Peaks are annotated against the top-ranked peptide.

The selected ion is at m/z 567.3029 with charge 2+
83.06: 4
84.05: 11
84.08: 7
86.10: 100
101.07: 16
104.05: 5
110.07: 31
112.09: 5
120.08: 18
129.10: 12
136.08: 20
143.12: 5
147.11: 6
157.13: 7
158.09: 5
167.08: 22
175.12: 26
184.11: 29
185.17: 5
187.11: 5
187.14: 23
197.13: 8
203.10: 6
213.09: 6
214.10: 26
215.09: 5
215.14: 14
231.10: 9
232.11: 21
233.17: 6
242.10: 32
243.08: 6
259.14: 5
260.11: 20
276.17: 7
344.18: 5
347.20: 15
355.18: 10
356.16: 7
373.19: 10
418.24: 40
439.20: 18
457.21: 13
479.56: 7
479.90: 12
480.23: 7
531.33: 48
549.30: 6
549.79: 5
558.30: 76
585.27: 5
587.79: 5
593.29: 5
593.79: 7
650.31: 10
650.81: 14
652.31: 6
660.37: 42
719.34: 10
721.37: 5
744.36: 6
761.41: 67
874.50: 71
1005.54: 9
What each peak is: 84.05 = Imm-E-H2O; 86.10 = Imm-L/I; 101.07 = a1; 104.05 = Imm-M; 112.09 = Imm-R-NH3; 158.09 = y1-NH3; 175.12 = y1; 187.14 = int(LT-CO); 197.13 = int(LT-H2O); 203.10 = int(TE-CO); 213.09 = int(TE-H2O); 215.14 = int(LT); 231.10 = int(TE); 232.11 = a2; 242.10 = b2-H2O; 243.08 = b2-NH3; 259.14 = y2-NH3; 260.11 = b2; 276.17 = y2; 344.18 = int(LTE); 347.20 = y3; 355.18 = b3-H2O; 356.16 = b3-NH3; 373.19 = b3; 418.24 = y4; 457.21 = b4-NH3; 531.33 = y5; 558.30 = parent-H2O²⁺; 585.27 = b5-H2O; 660.37 = y6; 761.41 = y7; 874.50 = y8; 1005.54 = y9
Possible identities:
- QMLTEIAATR - 99%
Modifications: none
Molecular formula: C47H84N14O16S
Monoisotopic mass: 1132.5910 Da
Precursor error: +0.2 ppm
Cleavages seen: 9 of 9
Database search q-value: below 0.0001
Source protein: Adenine deaminase (ade, A1B5X6)
Species: Paracoccus denitrificans

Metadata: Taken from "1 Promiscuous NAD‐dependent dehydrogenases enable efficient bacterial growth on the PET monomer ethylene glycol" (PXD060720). Sample organism: Paracoccus denitrificans SD1. Sample conditions: material: cells. The sample was digested using trypsin. Mass spectrometer: Orbitrap Exploris 480. Fragmentation method: HCD.